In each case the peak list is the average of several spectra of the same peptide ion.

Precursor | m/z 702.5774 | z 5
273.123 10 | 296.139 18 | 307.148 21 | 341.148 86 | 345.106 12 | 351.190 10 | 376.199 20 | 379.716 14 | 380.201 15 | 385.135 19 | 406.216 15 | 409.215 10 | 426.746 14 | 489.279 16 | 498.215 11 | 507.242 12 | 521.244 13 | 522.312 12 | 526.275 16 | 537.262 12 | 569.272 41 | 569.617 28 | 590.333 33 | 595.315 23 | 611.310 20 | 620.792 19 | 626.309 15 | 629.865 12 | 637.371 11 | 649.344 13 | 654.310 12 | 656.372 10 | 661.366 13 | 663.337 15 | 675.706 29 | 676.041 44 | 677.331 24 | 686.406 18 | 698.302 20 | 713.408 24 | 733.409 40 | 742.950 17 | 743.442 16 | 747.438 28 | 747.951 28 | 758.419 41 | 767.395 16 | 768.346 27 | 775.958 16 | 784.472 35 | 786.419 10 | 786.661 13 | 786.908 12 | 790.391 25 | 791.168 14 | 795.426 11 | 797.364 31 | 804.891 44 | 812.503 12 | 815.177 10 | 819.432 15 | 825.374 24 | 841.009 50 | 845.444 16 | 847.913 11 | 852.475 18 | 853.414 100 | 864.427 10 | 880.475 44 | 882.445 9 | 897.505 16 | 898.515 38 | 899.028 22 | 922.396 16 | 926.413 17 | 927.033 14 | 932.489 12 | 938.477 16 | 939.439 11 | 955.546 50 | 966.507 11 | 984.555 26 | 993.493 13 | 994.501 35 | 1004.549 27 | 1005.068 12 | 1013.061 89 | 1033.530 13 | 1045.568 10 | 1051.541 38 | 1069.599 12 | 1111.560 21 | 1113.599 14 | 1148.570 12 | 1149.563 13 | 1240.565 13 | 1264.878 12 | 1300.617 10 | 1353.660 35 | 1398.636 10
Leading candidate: AKIITHPNFNGNTLDNDIMLIKLSSPATLNSR (strong)
PTMs: none; Residues the ladder does not order: A1-L14, D15-K22, N30-R32
Fragment ions:
| m/z | ion |
|---|---|
| 376.199 | y3 |
| 489.279 | y4 |
| 590.333 | y5 |
| 661.366 | y6 |
| 758.419 | y7 |
| 379.716 | y7^2 |
| 845.444 | y8 |
| 932.489 | y9 |
| 1045.568 | y10 |
| 994.501 | y18^2 |
| 663.337 | y18^3 |
| 743.442 | b7-H2O |
| 1004.549 | b9-H2O |

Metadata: The specimen is from Escherichia coli. Which fragmentation method? HCD.